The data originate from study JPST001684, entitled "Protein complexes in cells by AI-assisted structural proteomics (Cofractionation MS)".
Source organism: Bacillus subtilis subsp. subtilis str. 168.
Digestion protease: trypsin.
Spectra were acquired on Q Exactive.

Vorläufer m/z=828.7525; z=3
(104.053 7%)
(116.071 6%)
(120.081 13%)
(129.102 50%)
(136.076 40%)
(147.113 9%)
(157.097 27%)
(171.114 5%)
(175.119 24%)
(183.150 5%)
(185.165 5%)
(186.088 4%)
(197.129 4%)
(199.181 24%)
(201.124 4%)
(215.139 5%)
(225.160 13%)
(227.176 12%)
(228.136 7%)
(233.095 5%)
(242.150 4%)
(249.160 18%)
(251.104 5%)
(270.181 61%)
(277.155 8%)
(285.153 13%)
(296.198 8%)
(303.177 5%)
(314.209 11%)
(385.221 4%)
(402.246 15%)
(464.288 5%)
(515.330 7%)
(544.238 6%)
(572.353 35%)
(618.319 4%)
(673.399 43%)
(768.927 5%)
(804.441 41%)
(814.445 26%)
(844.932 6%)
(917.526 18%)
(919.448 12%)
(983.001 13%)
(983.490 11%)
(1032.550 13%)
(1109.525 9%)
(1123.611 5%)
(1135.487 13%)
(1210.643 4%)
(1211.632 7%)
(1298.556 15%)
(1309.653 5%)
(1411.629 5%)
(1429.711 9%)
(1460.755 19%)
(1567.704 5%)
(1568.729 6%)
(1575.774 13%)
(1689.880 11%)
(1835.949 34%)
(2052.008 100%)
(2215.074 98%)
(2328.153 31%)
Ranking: {"GVIYSEFIDREE[Methyl]DIMTGIVQR": "45%", "GVIYSEFIDRE[Methyl]EDIMTGIVQR": "20%", "GVIYSEFIDR[Methyl]EEDIMTGIVQR": "15%", "GVIYSEFID[Methyl]REEDIMTGIVQR": "10%"}
The peaks do not settle the modification site.
Ion assignments (top candidate):
104.053  M immonium
120.081  F immonium
129.102  a2
136.076  Y immonium
157.097  b2
171.114  int(GI)
175.119  y1
228.136  int(VQ)
233.095  int(MT)
249.160  int(IY-CO)
251.104  int(YS)
270.181  b3
277.155  int(IY)
303.177  y2
385.221  y3-NH3
402.246  y3
515.330  y4
544.238  int(DREE[Methyl])
572.353  y5
673.399  y6
804.441  y7
844.932  y14++
917.526  y8
983.001  y16++
1032.550  y9
1309.653  b11
1460.755  y12
1575.774  y13
1835.949  y15
2052.008  y17
2215.074  y18
2328.153  y19